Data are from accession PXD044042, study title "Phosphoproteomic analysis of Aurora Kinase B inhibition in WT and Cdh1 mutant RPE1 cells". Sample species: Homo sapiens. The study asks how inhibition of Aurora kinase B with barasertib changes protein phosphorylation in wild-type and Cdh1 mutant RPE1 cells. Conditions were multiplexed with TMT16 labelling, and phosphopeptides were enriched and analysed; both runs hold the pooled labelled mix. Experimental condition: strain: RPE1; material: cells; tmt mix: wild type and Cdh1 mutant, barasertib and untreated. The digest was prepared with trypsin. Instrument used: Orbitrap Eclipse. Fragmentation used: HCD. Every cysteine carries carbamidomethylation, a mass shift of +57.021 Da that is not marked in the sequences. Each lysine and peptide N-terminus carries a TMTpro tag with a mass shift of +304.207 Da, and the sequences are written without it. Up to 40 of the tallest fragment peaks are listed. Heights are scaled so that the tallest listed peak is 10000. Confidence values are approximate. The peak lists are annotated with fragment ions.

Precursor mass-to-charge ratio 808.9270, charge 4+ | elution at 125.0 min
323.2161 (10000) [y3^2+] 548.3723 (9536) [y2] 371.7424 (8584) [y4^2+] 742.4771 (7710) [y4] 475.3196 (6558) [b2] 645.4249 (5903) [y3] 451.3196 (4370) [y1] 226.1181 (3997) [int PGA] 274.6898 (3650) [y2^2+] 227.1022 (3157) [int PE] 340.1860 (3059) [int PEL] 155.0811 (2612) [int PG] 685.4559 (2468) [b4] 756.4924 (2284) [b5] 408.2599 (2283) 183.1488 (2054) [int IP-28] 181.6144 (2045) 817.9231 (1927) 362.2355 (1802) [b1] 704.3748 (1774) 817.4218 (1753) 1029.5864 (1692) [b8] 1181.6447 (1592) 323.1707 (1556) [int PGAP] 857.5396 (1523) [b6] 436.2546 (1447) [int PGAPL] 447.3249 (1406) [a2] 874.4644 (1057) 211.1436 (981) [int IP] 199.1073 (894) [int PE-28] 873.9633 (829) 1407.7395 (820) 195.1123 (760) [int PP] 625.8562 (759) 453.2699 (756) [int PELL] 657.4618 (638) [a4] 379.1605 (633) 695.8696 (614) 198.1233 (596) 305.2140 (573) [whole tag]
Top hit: GIPLATGDT[Phospho]S[Phospho]PEPELLPGAPLPPPK
Conf.: fairly confident
Modifications: phosphorylation on T9 and phosphorylation on S10; Elemental formula: C129[13C]14H234N28[15N]4O47P2; Precursor error: +1.8 ppm; Matched intensity: 84%; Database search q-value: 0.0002; Order taken from the database: P3-L4, G7-D8, T9-L21